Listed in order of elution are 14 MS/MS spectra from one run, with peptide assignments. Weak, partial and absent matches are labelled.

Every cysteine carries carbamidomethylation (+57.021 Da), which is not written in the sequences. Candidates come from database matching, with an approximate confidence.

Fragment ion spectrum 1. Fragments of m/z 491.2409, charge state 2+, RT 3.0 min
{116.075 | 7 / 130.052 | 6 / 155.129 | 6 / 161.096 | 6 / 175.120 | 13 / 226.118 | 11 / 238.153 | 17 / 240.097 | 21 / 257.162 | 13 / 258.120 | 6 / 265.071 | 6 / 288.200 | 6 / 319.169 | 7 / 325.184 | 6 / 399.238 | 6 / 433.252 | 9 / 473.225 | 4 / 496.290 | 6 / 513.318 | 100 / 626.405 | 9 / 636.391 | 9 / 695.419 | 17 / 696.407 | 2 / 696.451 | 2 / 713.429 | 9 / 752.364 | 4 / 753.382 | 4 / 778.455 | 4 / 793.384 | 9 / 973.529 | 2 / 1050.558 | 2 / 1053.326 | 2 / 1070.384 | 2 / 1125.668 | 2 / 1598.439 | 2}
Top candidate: S[Phospho]TSLPQLR
Confidence: low, 60%
Other candidates: ST[Phospho]SLPQLR (very low, 30%); STS[Phospho]LPQLR (very low, 10%)
These differ only in where the modification sits.
Measured neutral mass: 980.467 Da
Fragment annotation (first sequence):
* 175.12 = y1+ +R
* 288.20 = y2+ +L
* 513.32 = y4+ +PQ
* 257.16 = y4++
* 626.41 = y5+ +L
* 713.43 = y6+ +S
* 399.24 = y3-NH3+
* 496.29 = y4-NH3+
* 695.42 = y6-H2O+
* 696.41 = y6-NH3+
* 226.12 = internal PQ

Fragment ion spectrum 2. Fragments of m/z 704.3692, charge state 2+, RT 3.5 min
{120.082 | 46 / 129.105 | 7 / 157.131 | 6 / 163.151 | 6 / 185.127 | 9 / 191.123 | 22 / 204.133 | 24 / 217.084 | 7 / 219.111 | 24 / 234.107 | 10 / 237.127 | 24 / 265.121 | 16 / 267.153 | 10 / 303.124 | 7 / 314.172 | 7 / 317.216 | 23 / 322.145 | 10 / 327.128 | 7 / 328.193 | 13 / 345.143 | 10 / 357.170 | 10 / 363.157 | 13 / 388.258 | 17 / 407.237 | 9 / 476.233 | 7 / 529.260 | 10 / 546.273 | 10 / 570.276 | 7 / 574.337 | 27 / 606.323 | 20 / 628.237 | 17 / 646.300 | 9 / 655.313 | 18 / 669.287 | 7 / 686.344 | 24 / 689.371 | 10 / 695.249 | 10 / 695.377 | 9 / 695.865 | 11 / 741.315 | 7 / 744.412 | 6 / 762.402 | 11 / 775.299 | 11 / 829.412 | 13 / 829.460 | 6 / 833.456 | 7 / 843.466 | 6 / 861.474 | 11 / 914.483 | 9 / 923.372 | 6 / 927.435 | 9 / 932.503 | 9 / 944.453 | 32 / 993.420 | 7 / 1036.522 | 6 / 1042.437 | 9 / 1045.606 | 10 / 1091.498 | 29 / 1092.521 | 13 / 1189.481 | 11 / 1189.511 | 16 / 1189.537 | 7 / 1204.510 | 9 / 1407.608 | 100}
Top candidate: TYGIVDLVAIENT
Confidence: very high, 99%
Other candidates: none found
Formula: C63H102N14O22; Measured neutral mass: 1406.724 Da
Fragment annotation:
* 234.11 = y2+ +NT
* 363.16 = y3+ +E
* 476.23 = y4+ +I
* 265.12 = b2+ +TY
* 322.15 = b3+ +G
* 762.40 = b7+
* 861.47 = b8+ +V
* 932.50 = b9+ +A
* 1045.61 = b10+ +I
* 217.08 = y2-NH3+
* 345.14 = y3-H2O+
* 529.26 = y5-H2O+
* 843.47 = b8-H2O+
* 914.48 = b9-H2O+
* 237.13 = a2+
* 695.38 = precursor-H2O++
* 695.87 = precursor-NH3++
* 314.17 = internal AIE

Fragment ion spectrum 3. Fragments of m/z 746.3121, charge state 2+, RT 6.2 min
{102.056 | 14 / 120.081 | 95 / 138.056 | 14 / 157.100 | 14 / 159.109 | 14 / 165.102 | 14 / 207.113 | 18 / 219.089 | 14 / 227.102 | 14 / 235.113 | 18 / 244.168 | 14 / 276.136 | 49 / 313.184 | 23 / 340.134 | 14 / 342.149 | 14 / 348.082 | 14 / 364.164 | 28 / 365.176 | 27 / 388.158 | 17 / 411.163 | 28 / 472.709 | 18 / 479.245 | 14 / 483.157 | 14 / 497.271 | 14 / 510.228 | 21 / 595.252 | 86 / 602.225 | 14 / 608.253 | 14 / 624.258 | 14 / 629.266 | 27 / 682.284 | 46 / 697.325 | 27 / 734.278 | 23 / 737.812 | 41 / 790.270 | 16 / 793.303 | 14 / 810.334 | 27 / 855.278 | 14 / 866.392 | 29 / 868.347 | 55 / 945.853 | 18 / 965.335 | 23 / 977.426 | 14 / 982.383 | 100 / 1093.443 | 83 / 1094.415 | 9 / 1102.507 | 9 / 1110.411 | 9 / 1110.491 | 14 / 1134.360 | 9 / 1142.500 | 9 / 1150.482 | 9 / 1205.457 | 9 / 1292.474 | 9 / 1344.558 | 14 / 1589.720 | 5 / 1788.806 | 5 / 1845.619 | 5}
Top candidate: FSFQNGESPSS[Phospho]PK
Confidence: very high, 98%
Other candidates: none found
Formula: C62H91N16O25P; Measured neutral mass: 1490.610 Da
Fragment annotation:
* 244.17 = y2+ +PK
* 411.16 = y3+ +S[Phospho]
* 595.25 = y5+ +PS
* 682.28 = y6+ +S
* 868.35 = y8+ +GE
* 982.38 = y9+ +N
* 629.27 = y11++ +FQ
* 1344.56 = y12+ +S
* 510.23 = b4+
* 810.33 = b7+ +NGE
* 313.18 = y3-H3PO4+
* 497.27 = y5-H3PO4+
* 364.16 = b3-H2O+
* 793.30 = b7-NH3+
* 1150.48 = b11-H3PO4+
* 207.11 = a2+
* 697.33 = precursor-H3PO4++
* 737.81 = precursor-NH3++
* 276.14 = internal FQ
* 102.06 = E immonium
* 120.08 = F immonium

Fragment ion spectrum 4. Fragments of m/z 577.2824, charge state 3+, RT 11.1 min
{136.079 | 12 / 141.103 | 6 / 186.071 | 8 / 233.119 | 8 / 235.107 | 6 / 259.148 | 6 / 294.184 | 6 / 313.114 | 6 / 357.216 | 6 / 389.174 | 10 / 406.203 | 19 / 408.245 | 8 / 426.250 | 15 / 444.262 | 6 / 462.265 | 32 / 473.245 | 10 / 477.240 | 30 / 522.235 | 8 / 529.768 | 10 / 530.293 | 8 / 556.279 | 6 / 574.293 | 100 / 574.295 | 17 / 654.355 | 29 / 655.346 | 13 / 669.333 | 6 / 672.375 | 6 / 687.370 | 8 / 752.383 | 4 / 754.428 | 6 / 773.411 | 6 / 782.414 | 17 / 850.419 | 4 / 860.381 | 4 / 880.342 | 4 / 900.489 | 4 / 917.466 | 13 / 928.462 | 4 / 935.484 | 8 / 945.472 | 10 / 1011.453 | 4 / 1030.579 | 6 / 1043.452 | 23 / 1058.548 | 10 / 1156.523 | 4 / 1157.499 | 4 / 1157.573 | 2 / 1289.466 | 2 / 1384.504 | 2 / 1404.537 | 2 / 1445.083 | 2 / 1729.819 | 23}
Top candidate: LSRIS[Phospho]DQYLPASGSR
Confidence: moderate, 70%
Other candidates: LS[Phospho]RISDQYLPASGSR (very low, 20%)
These differ only in where the modification sits.
Measured neutral mass: 1728.825 Da
Fragment annotation (first sequence):
* 406.20 = y4+
* 477.24 = y5+ +A
* 574.30 = y6+ +P
* 687.37 = y7+ +L
* 1043.45 = b8+
* 522.24 = b8++
* 1156.52 = b9+ +L
* 389.17 = y4-NH3+
* 556.28 = y6-H2O+
* 654.36 = b6-H3PO4+
* 782.41 = b7-H3PO4+
* 945.47 = b8-H3PO4+
* 473.25 = b8-H3PO4++
* 1058.55 = b9-H3PO4+
* 1729.82 = precursor+

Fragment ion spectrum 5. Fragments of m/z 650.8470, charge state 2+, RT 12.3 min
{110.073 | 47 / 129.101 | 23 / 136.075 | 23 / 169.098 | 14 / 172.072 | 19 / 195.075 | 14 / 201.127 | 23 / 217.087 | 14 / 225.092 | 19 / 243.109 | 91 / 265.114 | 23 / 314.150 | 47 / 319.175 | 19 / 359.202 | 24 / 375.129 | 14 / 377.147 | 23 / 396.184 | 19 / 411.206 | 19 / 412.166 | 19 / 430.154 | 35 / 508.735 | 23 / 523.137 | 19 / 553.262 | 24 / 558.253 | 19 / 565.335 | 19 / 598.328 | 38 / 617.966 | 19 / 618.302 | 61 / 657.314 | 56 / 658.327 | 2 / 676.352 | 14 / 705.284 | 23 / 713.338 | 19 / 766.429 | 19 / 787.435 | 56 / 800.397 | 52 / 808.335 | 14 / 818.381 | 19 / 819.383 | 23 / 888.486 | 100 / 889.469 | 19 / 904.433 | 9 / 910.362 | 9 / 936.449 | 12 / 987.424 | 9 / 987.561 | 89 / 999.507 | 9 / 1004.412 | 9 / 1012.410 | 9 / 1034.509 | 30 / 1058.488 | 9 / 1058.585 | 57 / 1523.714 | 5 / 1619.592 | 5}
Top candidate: NGAAVTLQNLDGK
Confidence: high, 90%
Other candidates: none found
Formula: C54H93N17O20; Measured neutral mass: 1299.679 Da
Fragment annotation:
* 787.44 = y7+
* 888.49 = y8+ +T
* 987.56 = y9+ +V
* 1058.59 = y10+ +A
* 172.07 = b2+ +NG
* 243.11 = b3+ +A
* 314.15 = b4+ +A
* 657.31 = y6-NH3+
* 396.18 = b5-NH3+

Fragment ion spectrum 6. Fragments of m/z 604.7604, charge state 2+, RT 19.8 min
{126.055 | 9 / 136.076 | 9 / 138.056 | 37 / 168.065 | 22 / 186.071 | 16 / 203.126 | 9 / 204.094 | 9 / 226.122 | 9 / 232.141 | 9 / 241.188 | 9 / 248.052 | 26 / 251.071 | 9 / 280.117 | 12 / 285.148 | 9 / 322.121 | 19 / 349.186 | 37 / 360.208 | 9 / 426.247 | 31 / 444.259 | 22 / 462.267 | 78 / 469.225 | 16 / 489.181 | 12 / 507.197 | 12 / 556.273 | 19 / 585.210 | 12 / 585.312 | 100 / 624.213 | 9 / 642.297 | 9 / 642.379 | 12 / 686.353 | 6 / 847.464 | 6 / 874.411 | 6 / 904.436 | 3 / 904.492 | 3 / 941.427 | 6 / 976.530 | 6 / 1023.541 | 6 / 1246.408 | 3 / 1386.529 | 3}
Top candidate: [Gln->pyro-Glu]-QLS[Phospho]MTPQGAGR
Confidence: moderate, 80%
Other candidates: [Gln->pyro-Glu]-QLSMT[Phospho]PQGAGR (very low, 10%)
These differ only in where the modification sits.
Measured neutral mass: 1207.506 Da
Fragment annotation (first sequence):
* 232.14 = y2+ +GR
* 585.31 = y6+
* 686.35 = y7+ +T
* 624.21 = b5+

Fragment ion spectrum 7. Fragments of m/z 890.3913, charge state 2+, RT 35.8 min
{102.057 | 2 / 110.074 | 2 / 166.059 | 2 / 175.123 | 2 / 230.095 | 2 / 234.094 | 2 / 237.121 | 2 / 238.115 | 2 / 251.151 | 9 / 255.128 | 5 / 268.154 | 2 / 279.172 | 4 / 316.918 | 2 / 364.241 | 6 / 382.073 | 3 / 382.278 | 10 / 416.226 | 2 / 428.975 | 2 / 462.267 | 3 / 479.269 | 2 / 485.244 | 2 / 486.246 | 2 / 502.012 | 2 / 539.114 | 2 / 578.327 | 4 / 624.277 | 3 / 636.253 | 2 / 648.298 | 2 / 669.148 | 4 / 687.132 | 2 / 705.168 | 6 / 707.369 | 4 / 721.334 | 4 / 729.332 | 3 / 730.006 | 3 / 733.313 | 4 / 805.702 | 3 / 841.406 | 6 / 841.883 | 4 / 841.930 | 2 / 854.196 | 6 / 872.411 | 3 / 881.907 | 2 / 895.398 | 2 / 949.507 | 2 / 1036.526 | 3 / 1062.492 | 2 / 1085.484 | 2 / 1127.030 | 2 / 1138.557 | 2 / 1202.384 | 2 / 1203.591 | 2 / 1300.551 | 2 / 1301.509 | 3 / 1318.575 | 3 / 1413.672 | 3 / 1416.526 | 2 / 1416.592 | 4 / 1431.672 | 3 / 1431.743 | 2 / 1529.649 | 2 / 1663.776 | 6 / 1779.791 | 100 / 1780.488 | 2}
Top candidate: LHIDVEEISS[Phospho]TGEDR
Confidence: moderate, 65%
Other candidates: LHIDVEEISST[Phospho]GEDR (very low, 30%)
These differ only in where the modification sits.
Measured neutral mass: 1778.768 Da
Fragment annotation (first sequence):
* 1301.51 = y11+
* 1416.53 = y12+ +D
* 1529.65 = y13+ +I
* 251.15 = b2+ +LH
* 364.24 = b3+ +I
* 479.27 = b4+ +D
* 578.33 = b5+ +V
* 707.37 = b6+ +E
* 949.51 = b8+ +EI
* 1036.53 = b9+ +S
* 733.31 = y7-H3PO4+
* 1318.58 = y12-H3PO4+
* 1431.67 = y13-H3PO4+
* 841.41 = precursor-H3PO4++
* 110.07 = H immonium

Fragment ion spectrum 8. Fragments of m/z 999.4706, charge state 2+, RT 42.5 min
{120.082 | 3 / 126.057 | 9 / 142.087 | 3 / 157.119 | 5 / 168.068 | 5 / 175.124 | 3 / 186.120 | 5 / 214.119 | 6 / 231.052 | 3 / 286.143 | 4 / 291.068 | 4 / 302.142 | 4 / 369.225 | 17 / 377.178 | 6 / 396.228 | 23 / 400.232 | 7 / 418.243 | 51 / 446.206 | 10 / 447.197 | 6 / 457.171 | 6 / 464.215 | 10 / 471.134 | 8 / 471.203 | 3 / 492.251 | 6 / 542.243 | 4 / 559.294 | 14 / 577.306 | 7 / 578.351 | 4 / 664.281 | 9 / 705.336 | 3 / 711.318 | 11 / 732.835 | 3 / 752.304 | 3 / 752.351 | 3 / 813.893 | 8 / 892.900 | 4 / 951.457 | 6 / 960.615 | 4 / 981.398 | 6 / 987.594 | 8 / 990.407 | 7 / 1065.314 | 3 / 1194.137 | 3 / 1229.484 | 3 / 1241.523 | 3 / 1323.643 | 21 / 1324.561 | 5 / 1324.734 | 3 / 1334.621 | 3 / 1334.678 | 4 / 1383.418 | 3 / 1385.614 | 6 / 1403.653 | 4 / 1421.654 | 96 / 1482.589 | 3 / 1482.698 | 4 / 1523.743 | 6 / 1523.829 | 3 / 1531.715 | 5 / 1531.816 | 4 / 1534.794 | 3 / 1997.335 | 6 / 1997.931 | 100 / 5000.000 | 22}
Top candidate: NVYSLPGSTQSSIAGS[Phospho]PPR
Confidence: high, 90%
Other candidates: none found
Formula: C82H133N24O32P; Measured neutral mass: 1996.927 Da
Fragment annotation:
* 369.23 = y3+ +PPR
* 664.28 = y6+ +AGS[Phospho]
* 1421.65 = y14+
* 711.32 = y14++
* 892.90 = y17++ +YSL
* 214.12 = b2+ +NV
* 377.18 = b3+ +Y
* 464.22 = b4+ +S
* 577.31 = b5+ +L
* 1334.68 = b13+
* 1323.64 = y14-H3PO4+
* 1403.65 = y14-H2O+
* 446.21 = b4-H2O+
* 559.29 = b5-H2O+
* 1531.72 = b16-H3PO4+
* 186.12 = a2+
* 1997.93 = precursor+

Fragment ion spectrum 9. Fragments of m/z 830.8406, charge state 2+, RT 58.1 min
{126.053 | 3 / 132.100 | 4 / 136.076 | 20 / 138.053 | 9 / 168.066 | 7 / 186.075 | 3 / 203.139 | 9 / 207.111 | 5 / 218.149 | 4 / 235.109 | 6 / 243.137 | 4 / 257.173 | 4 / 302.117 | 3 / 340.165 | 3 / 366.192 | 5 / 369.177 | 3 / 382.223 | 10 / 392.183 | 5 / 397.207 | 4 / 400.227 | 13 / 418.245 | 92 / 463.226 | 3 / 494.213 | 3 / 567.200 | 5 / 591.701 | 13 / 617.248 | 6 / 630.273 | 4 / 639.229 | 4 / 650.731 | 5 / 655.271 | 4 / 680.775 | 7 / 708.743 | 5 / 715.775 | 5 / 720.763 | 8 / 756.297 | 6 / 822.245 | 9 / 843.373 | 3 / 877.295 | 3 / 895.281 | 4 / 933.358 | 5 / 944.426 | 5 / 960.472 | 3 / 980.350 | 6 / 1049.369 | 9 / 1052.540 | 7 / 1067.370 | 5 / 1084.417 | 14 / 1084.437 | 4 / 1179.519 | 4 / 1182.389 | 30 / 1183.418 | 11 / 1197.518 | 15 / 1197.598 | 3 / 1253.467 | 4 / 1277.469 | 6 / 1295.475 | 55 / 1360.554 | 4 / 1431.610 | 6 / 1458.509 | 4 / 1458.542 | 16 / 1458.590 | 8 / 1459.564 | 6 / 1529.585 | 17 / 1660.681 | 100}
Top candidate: SDSAS[Phospho]HETTADLYAL
Confidence: very low, 35%
Other candidates: SDSASHET[Phospho]TADLYAL (very low, 25%); S[Phospho]DSASHETTADLYAL (very low, 15%); SDS[Phospho]ASHETTADLYAL (very low, 15%)
These differ only in where the modification sits.
Measured neutral mass: 1659.667 Da
Fragment annotation (first sequence):
* 132.10 = y1+ +L
* 203.14 = y2+ +A
* 1458.59 = y13+
* 895.28 = b8+
* 1067.37 = b10+ +TA
* 1182.39 = b11+ +D
* 591.70 = b11++
* 1295.48 = b12+ +L
* 1458.54 = b13+ +Y
* 1529.59 = b14+ +A
* 1049.37 = b10-H2O+
* 1084.42 = b11-H3PO4+
* 1197.52 = b12-H3PO4+
* 1277.47 = b12-H2O+
* 639.23 = b12-H2O++
* 1360.55 = b13-H3PO4+
* 680.78 = b13-H3PO4++
* 720.76 = b13-H2O++
* 1431.61 = b14-H3PO4+
* 756.30 = b14-H2O++
* 1660.68 = precursor+
* 392.18 = internal DLY
* 136.08 = Y immonium

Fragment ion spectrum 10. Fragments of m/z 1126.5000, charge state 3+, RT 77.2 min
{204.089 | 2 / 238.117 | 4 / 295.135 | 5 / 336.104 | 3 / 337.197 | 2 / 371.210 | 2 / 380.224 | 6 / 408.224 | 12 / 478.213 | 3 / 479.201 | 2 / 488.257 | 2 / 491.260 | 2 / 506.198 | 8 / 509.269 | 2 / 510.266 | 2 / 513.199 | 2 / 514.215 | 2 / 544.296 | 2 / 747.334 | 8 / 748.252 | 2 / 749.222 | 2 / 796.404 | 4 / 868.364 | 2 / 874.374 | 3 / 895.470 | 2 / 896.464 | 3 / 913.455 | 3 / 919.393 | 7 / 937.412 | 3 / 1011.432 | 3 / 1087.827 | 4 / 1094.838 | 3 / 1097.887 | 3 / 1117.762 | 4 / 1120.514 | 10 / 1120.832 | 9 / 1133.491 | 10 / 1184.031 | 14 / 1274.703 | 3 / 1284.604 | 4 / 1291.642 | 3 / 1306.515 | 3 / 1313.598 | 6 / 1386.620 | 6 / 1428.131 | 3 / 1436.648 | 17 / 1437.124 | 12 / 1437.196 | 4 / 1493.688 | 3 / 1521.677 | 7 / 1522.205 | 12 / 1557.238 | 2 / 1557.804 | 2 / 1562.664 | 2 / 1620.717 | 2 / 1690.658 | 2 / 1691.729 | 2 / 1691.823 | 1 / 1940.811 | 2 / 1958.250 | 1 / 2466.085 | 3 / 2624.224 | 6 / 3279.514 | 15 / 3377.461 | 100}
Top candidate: S[Phospho]PAGITFGTVTPEVLHQQQEEEGDEGEQER
Confidence: high, 90%
Other candidates: none found
Formula: C138H214N39O58P; Measured neutral mass: 3376.478 Da
Fragment annotation:
* 747.33 = y6+
* 919.39 = y8+ +GD
* 1306.52 = y11+ +EEE
* 1690.66 = y14+ +QQQ
* 1940.81 = y16+ +LH
* 1133.49 = y19++ +PEV
* 1184.03 = y20++ +T
* 2466.09 = y21+ +V
* 1436.65 = y25++
* 1521.68 = y27++ +GI
* 1557.24 = y28++ +A
* 506.20 = b5+
* 1011.43 = y17-H2O++
* 1428.13 = y25-NH3++
* 238.12 = b3-H3PO4+
* 295.14 = b4-H3PO4+
* 408.22 = b5-H3PO4+
* 509.27 = b6-H3PO4+
* 1120.51 = precursor-H2O+++
* 1120.83 = precursor-NH3+++
* 3377.46 = precursor+

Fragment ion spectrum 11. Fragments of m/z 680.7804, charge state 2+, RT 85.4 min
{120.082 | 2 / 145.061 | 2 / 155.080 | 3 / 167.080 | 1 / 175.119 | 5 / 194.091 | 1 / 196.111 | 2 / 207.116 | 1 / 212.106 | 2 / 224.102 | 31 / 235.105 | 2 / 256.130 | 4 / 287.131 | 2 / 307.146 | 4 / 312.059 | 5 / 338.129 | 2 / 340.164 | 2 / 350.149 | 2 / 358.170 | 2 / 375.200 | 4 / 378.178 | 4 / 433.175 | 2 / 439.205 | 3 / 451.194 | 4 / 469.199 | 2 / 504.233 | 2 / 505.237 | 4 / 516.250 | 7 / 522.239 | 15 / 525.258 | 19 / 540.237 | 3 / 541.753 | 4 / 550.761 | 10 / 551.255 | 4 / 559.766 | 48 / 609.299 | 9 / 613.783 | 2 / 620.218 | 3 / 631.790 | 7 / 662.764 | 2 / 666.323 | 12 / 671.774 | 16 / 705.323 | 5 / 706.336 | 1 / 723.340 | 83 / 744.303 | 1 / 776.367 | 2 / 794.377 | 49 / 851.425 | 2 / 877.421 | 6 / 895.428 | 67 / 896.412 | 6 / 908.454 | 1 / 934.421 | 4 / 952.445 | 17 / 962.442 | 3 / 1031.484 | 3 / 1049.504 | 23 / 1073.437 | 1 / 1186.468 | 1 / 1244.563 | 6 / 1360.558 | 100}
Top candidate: GSS[Phospho]PGTAGGSFAER
Confidence: very high, 99%
Other candidates: none found
Formula: C52H82N17O24P; Measured neutral mass: 1359.546 Da
Fragment annotation:
* 175.12 = y1+ +R
* 375.20 = y3+ +AE
* 609.30 = y5+ +SF
* 666.32 = y6+ +G
* 723.34 = y7+ +G
* 794.38 = y8+ +A
* 895.43 = y9+ +T
* 952.45 = y10+ +G
* 1049.50 = y11+ +P
* 525.26 = y11++
* 145.06 = b2+ +GS
* 312.06 = b3+ +S[Phospho]
* 287.13 = y2-NH3+
* 358.17 = y3-NH3+
* 505.24 = y4-NH3+
* 705.32 = y7-H2O+
* 776.37 = y8-H2O+
* 877.42 = y9-H2O+
* 439.21 = y9-H2O++
* 1031.48 = y11-H2O+
* 516.25 = y11-H2O++
* 559.77 = y12-H3PO4++
* 469.20 = b6-H3PO4+
* 540.24 = b7-H3PO4+
* 620.22 = b7-H2O+
* 631.79 = precursor-H3PO4++
* 671.77 = precursor-H2O++
* 1360.56 = precursor+
* 155.08 = internal PG
* 256.13 = internal PGT
* 120.08 = F immonium

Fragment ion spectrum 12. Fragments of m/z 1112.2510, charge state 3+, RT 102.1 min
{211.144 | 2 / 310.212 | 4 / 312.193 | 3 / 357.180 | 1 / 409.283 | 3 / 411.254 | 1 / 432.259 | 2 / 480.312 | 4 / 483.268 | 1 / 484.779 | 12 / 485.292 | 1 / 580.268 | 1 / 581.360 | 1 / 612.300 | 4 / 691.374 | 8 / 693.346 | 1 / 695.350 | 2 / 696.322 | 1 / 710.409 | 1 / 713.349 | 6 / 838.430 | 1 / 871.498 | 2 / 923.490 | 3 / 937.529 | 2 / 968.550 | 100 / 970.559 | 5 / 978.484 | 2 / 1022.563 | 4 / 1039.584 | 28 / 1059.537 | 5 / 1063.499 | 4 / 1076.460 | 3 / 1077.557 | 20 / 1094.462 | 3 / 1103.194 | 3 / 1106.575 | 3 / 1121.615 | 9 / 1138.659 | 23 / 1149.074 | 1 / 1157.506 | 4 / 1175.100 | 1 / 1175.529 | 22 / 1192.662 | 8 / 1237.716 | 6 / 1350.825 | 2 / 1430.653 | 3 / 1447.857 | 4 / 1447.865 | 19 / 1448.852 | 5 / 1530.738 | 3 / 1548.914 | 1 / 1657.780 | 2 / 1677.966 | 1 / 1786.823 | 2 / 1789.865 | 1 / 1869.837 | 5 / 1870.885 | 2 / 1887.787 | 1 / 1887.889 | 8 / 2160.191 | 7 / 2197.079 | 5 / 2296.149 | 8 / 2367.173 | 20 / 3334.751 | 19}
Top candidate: VAS[Phospho]PPTGVGETVPSAGAVETPIVVAPPATAVSVAR
Confidence: moderate, 75%
Other candidates: VASPPT[Phospho]GVGETVPSAGAVETPIVVAPPATAVSVAR (very low, 15%)
These differ only in where the modification sits.
Measured neutral mass: 3333.731 Da
Fragment annotation (first sequence):
* 432.26 = y4+
* 871.50 = y9+
* 968.55 = y10+ +P
* 484.78 = y10++
* 1039.58 = y11+ +A
* 1138.66 = y12+ +V
* 1237.72 = y13+ +V
* 1350.83 = y14+ +I
* 1447.87 = y15+ +P
* 1548.91 = y16+ +T
* 1677.97 = y17+ +E
* 2160.19 = y23+
* 1076.46 = b11+
* 1175.53 = b12+ +V
* 1430.65 = b15+ +PSA
* 1657.78 = b18+ +GAV
* 1786.82 = b19+ +E
* 1887.89 = b20+ +T
* 2197.08 = b23+ +PIV
* 2296.15 = b24+ +V
* 2367.17 = b25+ +A
* 1022.56 = y11-NH3+
* 1121.62 = y12-NH3+
* 691.37 = b8-H3PO4+
* 978.48 = b11-H3PO4+
* 1077.56 = b12-H3PO4+
* 1157.51 = b12-H2O+
* 1789.87 = b20-H3PO4+
* 1869.84 = b20-H2O+
* 1106.58 = precursor-NH3+++
* 211.14 = internal PI
* 310.21 = internal PIV
* 312.19 = internal TPI
* 409.28 = internal PIVV

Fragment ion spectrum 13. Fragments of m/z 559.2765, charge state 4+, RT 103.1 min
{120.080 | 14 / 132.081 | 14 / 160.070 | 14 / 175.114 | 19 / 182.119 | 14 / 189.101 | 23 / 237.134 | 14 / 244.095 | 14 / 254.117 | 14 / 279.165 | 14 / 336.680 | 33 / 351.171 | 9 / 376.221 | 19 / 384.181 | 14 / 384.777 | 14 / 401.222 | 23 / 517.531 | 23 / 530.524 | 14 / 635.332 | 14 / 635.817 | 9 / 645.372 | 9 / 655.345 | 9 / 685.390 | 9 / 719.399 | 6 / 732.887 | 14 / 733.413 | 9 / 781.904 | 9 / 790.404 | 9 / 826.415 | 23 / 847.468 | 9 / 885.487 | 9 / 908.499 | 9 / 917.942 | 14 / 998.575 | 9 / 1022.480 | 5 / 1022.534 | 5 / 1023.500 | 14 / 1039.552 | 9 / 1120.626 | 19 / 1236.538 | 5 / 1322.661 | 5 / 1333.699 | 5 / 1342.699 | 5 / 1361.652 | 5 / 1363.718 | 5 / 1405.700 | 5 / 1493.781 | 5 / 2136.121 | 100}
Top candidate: S[Phospho]FGQRPVIGGRPTEDRPER
Confidence: low, 40%
Other candidates: SFGQRPVIGGRPT[Phospho]EDRPER (very low, 20%)
These differ only in where the modification sits.
Measured neutral mass: 2233.077 Da
Fragment annotation (first sequence):
* 401.22 = y3+ +PER
* 279.17 = y4++ +R
* 336.68 = y5++ +D
* 517.53 = y18++++
* 1022.48 = b9+
* 384.18 = y3-NH3+
* 732.89 = b14-H3PO4++
* 790.40 = b15-H3PO4++
* 120.08 = F immonium

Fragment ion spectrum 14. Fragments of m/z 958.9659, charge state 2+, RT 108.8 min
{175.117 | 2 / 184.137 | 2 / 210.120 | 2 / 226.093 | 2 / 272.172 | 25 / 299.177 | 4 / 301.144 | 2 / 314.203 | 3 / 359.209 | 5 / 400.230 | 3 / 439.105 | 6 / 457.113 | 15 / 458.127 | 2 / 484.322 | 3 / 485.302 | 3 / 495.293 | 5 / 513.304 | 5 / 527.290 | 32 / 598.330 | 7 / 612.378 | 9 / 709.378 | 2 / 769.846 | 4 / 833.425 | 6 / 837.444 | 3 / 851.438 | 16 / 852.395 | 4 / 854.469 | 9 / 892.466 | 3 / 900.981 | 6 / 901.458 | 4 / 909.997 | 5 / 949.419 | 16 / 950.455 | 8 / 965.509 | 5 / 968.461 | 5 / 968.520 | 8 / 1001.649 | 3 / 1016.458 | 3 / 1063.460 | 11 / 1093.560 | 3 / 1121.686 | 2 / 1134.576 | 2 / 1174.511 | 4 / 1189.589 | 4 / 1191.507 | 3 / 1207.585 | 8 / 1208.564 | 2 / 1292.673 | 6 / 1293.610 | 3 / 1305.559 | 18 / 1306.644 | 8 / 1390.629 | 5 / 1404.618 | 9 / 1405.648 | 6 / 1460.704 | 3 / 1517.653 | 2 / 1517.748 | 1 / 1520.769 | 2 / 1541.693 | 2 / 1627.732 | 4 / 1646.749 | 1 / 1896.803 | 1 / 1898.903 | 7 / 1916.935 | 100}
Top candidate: VAQTLVNQNPSS[Phospho]APASPR
Confidence: low, 55%
Other candidates: VAQTLVNQNPS[Phospho]SAPASPR (low, 45%)
These differ only in where the modification sits.
Measured neutral mass: 1915.917 Da
Fragment annotation (first sequence):
* 175.12 = y1+ +R
* 272.17 = y2+ +P
* 359.21 = y3+ +S
* 527.29 = y5+ +PA
* 598.33 = y6+ +A
* 949.42 = y9+ +PSS[Phospho]
* 1063.46 = y10+ +N
* 1191.51 = y11+ +Q
* 1305.56 = y12+ +N
* 1404.62 = y13+ +V
* 299.18 = b3+ +VAQ
* 513.30 = b5+ +TL
* 612.38 = b6+ +V
* 854.47 = b8+ +NQ
* 968.52 = b9+ +N
* 1390.63 = b13+
* 851.44 = y9-H3PO4+
* 1174.51 = y11-NH3+
* 1207.59 = y12-H3PO4+
* 1306.64 = y13-H3PO4+
* 1520.77 = y15-H3PO4+
* 495.29 = b5-H2O+
* 709.38 = b7-NH3+
* 837.44 = b8-NH3+
* 1134.58 = b11-H2O+
* 1292.67 = b13-H3PO4+
* 1541.69 = b15-NH3+
* 1627.73 = b16-H2O+
* 950.46 = precursor-NH3++
* 1916.94 = precursor+

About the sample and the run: The sample: organism: Physcomitrella patens. The sample was digested using trypsin. Instrument: TripleTOF 5600.